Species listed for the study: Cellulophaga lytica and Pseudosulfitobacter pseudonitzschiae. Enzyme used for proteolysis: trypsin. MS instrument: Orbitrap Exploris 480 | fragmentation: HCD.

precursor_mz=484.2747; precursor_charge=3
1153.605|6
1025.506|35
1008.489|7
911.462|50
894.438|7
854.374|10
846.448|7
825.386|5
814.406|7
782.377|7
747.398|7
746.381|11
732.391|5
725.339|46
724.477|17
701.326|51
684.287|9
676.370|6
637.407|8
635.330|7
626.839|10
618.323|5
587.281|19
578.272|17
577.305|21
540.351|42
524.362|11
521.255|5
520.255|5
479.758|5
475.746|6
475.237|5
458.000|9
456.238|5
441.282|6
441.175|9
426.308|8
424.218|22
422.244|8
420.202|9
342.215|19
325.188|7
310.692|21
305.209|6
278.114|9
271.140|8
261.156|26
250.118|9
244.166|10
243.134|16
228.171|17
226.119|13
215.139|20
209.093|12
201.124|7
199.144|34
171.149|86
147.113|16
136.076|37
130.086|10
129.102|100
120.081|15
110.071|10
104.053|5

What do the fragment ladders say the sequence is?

Precursor m/z 484.2747, charge 3+, neutral mass 1449.802 Da.

Beginning at water plus a proton (19.018), read the y ions from the C-terminus:
y1 147.113: +128.095 = K
y2 261.156: +114.043 = N
y3 424.218: +163.062 = Y
y4 587.281: +163.063 = Y
y5 701.326: +114.045 = N
y6 814.406: +113.080 = L/I
y7 911.462: +97.056 = P
y8 1025.506: +114.044 = N
y9 1153.605: +128.099 = K
Mass difference, last y ion to MH+: 297.20 = a gap, not read here

The b ladder begins at 1.007 (a proton) and is read from the N-terminus:
b2 199.144: +198.137 = tentatively V + V
b4 426.308: +227.164 = a gap that could be K + V
b5 540.351: +114.043 = N
b6 637.407: +97.056 = P

The complement of y 1153.605 lies 99.07 from b 199.144: V

So far the sequence reads (198.137 Da)VKNPLNYYNK, with masses in place of the unread parts. L is written for L/I.

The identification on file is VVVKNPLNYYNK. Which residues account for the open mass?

198.137: VV, 198.137 by calculation
Peptide mass: 1449.798 Da (calculated).

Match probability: 0.99
Peak labels: 129.102 [y1-H2O] | 130.086 [y1-NH3] | 136.076 [imm Y] | 147.113 [y1] | 171.149 [a2] | 199.144 [b2] | 228.171 [internal VK] | 250.118 [internal NY-CO] | 261.156 [y2] | 278.114 [internal NY] | 310.692 [b6-NH3++] | 325.188 [internal NPL] | 342.215 [internal VKN] | 424.218 [y3] | 426.308 [b4] | 441.175 [internal NYY] | 441.282 [internal VVKN] | 456.238 [y7++] | 540.351 [b5] | 577.305 [y9++] | 587.281 [y4] | 618.323 [y10-NH3++] | 626.839 [y10++] | 637.407 [b6] | 676.370 [y11++] | 701.326 [y5] | 814.406 [y6] | 894.438 [y7-NH3] | 911.462 [y7] | 1025.506 [y8] | 1153.605 [y9]